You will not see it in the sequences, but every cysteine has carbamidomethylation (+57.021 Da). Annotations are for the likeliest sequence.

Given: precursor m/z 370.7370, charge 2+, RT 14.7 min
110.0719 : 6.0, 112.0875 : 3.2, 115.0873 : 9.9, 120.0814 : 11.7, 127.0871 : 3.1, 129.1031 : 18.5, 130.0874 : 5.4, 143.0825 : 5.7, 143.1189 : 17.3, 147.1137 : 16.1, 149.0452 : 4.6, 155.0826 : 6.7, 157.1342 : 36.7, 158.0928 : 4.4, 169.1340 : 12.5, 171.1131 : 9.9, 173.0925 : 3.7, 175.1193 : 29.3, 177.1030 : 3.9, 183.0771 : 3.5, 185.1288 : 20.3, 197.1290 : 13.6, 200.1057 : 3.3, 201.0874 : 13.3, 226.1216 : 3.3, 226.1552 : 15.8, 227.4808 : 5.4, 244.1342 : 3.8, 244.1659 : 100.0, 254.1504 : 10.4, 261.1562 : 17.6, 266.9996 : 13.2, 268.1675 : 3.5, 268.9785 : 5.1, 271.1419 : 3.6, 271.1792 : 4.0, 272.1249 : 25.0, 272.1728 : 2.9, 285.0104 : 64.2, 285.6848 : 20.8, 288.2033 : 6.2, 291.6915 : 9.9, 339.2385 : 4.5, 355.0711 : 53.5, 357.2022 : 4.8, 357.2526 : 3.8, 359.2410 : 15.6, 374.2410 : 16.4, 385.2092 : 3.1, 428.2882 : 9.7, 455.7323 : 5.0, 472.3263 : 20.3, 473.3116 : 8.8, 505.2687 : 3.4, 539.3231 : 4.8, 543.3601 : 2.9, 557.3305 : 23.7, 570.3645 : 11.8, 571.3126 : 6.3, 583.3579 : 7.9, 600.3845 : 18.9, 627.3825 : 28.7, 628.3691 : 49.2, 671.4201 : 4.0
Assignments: 129.1031 -> y1-H2O+; 130.0874 -> y1-NH3+; 143.1189 -> a2+; 147.1137 -> y1+; 171.1131 -> b2+; 261.1562 -> y2+; 268.1675 -> b3+; 285.6848 -> y5++; 374.2410 -> y3+; 473.3116 -> y4+; 570.3645 -> y5+; 627.3825 -> y6+
Best candidate: IGPVINK (prob. 99%)
PTMs: none
Calculated mass: 739.4592 Da
Error: +0.3 ppm
Share of listed intensity explained: 20%
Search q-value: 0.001
Precursor neutral mass: 739.459 Da
Order not fixed by the main ion series: none

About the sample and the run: The sample was digested using trypsin. These are HCD spectra acquired on Q Exactive HF.